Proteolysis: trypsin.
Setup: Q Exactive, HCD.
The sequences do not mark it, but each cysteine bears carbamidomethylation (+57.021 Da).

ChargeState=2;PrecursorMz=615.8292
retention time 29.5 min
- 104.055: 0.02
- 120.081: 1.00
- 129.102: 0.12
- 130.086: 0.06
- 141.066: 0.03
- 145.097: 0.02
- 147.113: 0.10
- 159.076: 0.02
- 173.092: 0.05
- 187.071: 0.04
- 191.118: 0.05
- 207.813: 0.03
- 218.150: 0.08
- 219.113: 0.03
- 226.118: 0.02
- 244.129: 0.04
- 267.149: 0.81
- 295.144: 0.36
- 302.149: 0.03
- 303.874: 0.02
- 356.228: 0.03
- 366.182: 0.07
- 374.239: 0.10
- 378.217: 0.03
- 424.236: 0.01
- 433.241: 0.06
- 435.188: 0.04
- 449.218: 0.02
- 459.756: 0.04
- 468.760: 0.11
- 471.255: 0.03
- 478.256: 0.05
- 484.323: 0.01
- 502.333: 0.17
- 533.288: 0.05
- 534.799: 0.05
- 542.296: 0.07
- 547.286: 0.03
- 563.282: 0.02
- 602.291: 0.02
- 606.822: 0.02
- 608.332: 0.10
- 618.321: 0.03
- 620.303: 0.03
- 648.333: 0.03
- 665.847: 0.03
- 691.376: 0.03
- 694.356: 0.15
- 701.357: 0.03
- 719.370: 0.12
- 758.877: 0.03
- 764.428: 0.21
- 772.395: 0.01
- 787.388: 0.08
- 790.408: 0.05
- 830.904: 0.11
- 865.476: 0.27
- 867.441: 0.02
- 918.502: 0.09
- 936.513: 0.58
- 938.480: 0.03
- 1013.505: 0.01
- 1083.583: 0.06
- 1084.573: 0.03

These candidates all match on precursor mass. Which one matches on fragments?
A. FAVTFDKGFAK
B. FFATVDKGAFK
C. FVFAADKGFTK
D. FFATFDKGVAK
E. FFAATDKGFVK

Answer: D

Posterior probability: 99%
Marked peaks: y1+ 147.11 | y2+ 218.15 | y4+ 374.24 | y5+ 502.33 | y7+ 764.43 | y8+ 865.48 | y8++ 433.24 | y9+ 936.51 | y9++ 468.76 | y10+ 1083.58 | y10++ 542.30 | b2+ 295.14 | b3+ 366.18 | b9+ 1013.51 | y1-H2O+ 129.10 | y1-NH3+ 130.09 | y4-H2O+ 356.23 | y8-H2O++ 424.24 | y9-H2O+ 918.50 | y9-H2O++ 459.76 | y10-H2O++ 533.29 | b4-H2O+ 449.22 | a2+ 267.15 | parent-H2O++ 606.82 | int. AT-CO 145.10 | int. AT 173.09 | int. FA-CO 191.12 | int. FA 219.11 | int. DK 244.13 | int. ATFD 435.19 | imm F 120.08